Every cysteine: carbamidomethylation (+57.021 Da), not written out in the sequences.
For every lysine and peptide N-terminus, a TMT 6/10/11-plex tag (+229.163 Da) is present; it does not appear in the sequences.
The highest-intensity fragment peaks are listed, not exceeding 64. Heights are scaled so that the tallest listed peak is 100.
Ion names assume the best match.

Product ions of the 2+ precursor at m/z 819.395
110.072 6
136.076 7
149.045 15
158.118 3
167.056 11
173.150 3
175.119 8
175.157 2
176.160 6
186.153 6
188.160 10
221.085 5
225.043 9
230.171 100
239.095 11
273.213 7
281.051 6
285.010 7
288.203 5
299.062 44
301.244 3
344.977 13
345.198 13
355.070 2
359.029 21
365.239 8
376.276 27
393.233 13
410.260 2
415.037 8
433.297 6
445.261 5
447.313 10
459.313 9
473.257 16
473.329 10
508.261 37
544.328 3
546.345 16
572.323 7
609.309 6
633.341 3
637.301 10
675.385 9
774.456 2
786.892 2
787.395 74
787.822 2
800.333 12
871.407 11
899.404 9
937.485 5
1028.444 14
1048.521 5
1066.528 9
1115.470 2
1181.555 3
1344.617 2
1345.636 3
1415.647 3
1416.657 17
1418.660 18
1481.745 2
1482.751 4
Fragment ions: {"y1": 376.276, "b1": 393.233, "b2": 508.261, "b3": 637.301, "b4": 800.333, "b5": 899.404, "b6": 1028.444, "b7": 1115.470, "y2-CH4SO": 459.313, "y3-CH4SO": 546.345, "y4-CH4SO": 675.385, "y5-CH4SO": 774.456, "y6-CH4SO": 937.485, "y7-CH4SO": 1066.528, "y8-CH4SO": 1181.555, "a1": 365.239, "a3": 609.309, "a5": 871.407, "prec-CH4SO++": 787.395, "imm(Y)": 136.076, "whole tag": 230.171}
Match: YDEM[Dioxidation]VESM[Oxidation]K (90%)
Formula: C63[13C]8H114N12[15N]2O25S2
Calculated mass: 1636.7730 Da
Share of listed intensity explained: 53%
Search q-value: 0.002
From protein: 14-3-3 protein epsilon (Ywhae, P62259)
Protein's organism: Mus musculus
Stretches of unproven order: none

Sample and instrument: Organism of origin: Mus musculus. Recorded for this sample: strain: C57BL/6 background; material: tibialis anterior muscle; health: mixed: healthy and Duchenne muscular dystrophy models; multiplexed genotypes: wild type, mdx, mdx52 (3 mice each); fraction: IEF fraction 24. Digestion of the proteins employed trypsin. Acquisition details: instrument Q Exactive, fragmentation HCD.